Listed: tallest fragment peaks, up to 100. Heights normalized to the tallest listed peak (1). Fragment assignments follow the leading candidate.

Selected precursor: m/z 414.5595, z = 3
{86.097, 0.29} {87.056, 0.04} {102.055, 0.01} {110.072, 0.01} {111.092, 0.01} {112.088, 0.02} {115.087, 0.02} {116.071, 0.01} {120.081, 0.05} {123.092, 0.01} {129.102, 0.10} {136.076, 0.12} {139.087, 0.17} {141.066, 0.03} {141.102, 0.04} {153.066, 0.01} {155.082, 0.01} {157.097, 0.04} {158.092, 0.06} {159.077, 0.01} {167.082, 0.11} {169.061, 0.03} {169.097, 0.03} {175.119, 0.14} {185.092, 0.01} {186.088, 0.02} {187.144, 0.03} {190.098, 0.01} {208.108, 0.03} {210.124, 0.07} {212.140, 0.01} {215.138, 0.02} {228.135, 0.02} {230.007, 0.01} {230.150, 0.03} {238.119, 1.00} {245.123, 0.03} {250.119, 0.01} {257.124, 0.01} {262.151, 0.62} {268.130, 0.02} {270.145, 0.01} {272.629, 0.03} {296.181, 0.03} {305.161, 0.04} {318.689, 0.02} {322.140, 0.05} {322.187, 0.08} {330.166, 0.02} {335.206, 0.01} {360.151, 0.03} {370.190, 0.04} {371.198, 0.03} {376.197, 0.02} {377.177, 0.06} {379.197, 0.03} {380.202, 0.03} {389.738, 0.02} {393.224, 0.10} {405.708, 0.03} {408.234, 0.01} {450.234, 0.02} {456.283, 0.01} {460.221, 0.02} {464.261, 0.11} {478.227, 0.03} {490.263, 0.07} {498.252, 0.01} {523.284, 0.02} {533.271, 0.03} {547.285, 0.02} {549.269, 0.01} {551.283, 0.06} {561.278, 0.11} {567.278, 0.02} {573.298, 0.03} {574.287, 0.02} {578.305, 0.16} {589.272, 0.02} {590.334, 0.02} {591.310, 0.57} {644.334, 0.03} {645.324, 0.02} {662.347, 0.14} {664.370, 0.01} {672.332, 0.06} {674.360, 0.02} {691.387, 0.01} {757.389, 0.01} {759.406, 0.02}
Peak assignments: 175.119 [y1]; 322.187 [y2]; 393.224 [y3]; 464.261 [y4]; 578.305 [y5]; 691.387 [y6]; 230.150 [b2]; 551.283 [b5]; 664.370 [b6]; 158.092 [y1-NH3]; 305.161 [y2-NH3]; 376.197 [y3-NH3]; 561.278 [y5-NH3]; 674.360 [y6-NH3]; 498.252 [y9-NH3^2+]; 212.140 [b2-H2O]; 157.097 [b3-H2O^2+]; 533.271 [b5-H2O]; 523.284 [a5]; 257.124 [internal NAA]; 322.140 [internal TGY]; 450.234 [internal KTGY]; 86.097 [L/I immonium]; 87.056 [N immonium]; 112.088 [R-NH3 immonium]; 120.081 [F immonium]; 136.076 [Y immonium]
Sequence: TKTGYINAAFR
Confidence: 99%
Modifications: none; Intensity explained: 29%; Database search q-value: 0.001

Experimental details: Proteins were digested with trypsin. Tandem mass spectra were obtained on Q Exactive HF by means of HCD fragmentation.